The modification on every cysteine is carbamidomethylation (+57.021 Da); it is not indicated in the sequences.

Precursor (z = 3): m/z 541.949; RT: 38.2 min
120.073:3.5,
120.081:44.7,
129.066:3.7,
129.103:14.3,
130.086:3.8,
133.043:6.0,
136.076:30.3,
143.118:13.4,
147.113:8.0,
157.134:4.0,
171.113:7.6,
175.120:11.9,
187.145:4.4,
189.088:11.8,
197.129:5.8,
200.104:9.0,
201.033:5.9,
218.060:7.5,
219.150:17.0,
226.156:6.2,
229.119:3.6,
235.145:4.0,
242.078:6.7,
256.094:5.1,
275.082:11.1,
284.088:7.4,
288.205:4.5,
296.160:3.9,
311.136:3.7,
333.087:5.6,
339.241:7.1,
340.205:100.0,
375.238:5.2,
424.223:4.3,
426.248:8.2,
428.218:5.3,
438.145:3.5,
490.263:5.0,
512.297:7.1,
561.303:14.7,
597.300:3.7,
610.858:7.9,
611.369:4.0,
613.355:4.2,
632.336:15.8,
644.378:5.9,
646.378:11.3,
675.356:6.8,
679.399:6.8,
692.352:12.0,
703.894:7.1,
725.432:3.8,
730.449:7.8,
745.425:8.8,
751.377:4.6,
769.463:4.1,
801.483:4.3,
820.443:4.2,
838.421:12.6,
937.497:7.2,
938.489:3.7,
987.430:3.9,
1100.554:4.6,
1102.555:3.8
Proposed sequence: [-17.0265]-QLAQQQAQLAAAQSGK
Match confidence: very likely, 90%
Next best: -
Chemical formula: C68H114N22O24 | Calculated monoisotopic mass: 1622.8376 Da | Bonds covered: 8 of 15 | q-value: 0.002 | From protein: Uncharacterized protein (PSPTO_5635, D3NQ15) | Order not shown by the fragments: Q1-A3, Q5-A7, A12-G15
What each peak is: 129.103 is y1-18, 130.086 is y1-17, 147.113 is y1, 197.129 is a2, 296.160 is b3, 424.223 is b4, 490.263 is y5, 561.303 is y6, 632.336 is y7, 745.425 is y8, 751.377 is b7
Further peaks fit a co-eluting peptide: FVCNYVYYHSLR [z=3] - 175.120 is y1, 288.205 is y2, 375.238 is y3, 512.297 is y4, 675.356 is y5, 838.421 is y6, 937.497 is y7, 1100.554 is y8

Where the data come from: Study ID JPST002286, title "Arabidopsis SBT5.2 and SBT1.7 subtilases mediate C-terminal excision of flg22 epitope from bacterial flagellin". Proteolysis: trypsin. These are HCD spectra acquired on Q Exactive.